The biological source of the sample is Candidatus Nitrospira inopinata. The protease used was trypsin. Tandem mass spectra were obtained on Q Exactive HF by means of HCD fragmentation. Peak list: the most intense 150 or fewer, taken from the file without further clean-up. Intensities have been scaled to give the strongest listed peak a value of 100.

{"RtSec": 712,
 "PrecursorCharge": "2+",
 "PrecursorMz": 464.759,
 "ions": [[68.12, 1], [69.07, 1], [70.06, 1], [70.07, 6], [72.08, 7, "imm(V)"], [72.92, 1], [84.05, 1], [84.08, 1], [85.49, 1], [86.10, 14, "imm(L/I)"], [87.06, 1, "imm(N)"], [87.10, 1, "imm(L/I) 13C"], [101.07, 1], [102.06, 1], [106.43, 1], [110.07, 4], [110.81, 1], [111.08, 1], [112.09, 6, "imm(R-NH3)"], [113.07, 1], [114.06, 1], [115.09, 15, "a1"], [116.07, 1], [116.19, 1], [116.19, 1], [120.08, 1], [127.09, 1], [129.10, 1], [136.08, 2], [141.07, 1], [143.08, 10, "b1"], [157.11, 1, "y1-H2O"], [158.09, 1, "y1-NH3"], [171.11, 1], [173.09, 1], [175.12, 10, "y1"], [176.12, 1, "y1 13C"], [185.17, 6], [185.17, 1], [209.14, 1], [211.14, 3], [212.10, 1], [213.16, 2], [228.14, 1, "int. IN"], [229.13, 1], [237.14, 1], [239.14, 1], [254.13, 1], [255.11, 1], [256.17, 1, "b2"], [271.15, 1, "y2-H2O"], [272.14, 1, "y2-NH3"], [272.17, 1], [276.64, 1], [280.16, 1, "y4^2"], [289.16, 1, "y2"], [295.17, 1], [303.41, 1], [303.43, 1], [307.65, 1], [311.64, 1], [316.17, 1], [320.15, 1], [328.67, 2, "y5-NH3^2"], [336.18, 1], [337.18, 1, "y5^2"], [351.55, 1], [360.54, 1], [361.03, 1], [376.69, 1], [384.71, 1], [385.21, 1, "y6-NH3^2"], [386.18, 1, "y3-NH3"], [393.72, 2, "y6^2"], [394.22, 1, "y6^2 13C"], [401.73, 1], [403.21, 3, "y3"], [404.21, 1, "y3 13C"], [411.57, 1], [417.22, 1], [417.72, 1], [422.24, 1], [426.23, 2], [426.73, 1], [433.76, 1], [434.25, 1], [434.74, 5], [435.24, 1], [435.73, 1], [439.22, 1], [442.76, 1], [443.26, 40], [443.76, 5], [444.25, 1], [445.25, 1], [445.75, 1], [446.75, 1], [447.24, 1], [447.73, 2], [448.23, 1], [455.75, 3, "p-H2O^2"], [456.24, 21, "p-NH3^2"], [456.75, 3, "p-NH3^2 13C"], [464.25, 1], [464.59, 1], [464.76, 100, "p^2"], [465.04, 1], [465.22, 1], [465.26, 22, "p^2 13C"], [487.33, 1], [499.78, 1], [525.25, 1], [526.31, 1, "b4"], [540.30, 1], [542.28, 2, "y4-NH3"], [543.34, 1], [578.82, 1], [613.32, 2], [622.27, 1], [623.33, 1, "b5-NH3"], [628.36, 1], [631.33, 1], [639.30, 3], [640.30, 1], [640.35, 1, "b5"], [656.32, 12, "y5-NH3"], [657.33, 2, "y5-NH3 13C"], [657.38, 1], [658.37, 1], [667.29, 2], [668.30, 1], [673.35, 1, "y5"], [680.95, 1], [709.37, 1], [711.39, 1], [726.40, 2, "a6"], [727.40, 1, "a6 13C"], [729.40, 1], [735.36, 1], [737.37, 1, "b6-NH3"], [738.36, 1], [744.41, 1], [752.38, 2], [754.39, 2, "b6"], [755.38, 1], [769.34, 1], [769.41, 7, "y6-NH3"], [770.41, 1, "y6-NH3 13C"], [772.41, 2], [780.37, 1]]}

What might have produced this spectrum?
(+43.01)-VINRNNR (prob. 90%)

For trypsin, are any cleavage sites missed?
The sequence shows 1: after R4.

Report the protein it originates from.
DNA-directed RNA polymerase subunit beta' (rpoC, A0A0S4KU45), residues 273 to 279.